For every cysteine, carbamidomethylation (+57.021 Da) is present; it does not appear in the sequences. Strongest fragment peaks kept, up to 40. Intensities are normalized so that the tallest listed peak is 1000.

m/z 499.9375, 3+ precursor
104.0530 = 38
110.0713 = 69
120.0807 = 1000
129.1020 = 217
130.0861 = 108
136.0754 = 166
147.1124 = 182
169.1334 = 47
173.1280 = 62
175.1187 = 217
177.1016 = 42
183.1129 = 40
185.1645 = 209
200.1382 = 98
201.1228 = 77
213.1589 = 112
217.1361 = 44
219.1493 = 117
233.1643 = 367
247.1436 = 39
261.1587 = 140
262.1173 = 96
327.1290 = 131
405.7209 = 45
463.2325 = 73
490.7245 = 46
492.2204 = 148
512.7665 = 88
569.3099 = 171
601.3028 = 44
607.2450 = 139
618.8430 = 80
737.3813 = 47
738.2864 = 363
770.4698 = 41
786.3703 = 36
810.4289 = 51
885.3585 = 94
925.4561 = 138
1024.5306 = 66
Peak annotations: nothing assigned
Possible identities: unassigned
Neutral mass: 1496.791 Da

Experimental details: Digest: trypsin. Data were collected with HCD fragmentation on Q Exactive HF-X.